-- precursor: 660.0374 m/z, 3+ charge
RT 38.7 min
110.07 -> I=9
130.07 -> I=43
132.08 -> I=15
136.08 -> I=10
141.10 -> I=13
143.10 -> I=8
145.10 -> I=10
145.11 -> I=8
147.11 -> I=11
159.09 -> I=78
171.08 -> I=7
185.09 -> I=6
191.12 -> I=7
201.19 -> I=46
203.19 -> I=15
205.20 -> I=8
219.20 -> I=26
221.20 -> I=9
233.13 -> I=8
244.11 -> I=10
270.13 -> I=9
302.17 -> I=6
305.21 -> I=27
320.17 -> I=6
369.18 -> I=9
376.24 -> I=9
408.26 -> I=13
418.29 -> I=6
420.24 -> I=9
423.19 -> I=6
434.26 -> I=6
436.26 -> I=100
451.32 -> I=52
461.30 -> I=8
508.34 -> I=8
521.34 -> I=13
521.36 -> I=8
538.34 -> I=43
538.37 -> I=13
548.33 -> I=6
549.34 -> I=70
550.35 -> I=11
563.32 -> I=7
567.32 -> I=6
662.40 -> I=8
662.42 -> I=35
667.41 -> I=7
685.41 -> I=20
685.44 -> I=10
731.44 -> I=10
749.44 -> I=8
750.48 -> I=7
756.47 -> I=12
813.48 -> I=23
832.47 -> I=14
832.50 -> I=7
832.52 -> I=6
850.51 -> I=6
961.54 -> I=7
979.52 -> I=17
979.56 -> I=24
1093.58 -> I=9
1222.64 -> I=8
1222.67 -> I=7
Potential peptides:
1. [iTRAQ8plex]-MIISTEWGAFSK[iTRAQ8plex] (99%)
Formula: C77[13C]14H144N20[15N]2O24S
Error: +2.5 ppm
Matched intensity: 54%
Backbone bonds with an ion: 11 of 11
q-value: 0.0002
Source protein: Phosphotransferase (Ahy_B06g079825, A0A444YG84)
Position in protein: 279-290
Protein's organism: Arachis hypogaea
Precursor neutral mass: 1977.090 Da
Order not shown by the fragments: none
Peak assignments: y1 451.32; y2 538.34; y3 685.41; y4 756.47; y5 813.48; b1 436.26; b2 549.34; b3 662.42; b4 749.44; b5 850.51; b6 979.56; b8 1222.64; y3-H2O 667.41; b4-H2O 731.44; b5-H2O 832.50; b6-H2O 961.54; a1 408.26; a2 521.34; imm W 159.09; intact tag 305.21

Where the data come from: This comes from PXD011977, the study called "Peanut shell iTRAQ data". The sample originates from Arachis hypogaea. Sample conditions: run type: fraction series; material: shell; extract: high-pH reversed-phase peptide fraction; itraq channels: mixed treatment conditions. Enzymatic digestion was performed using trypsin. Instrument used: TripleTOF 5600.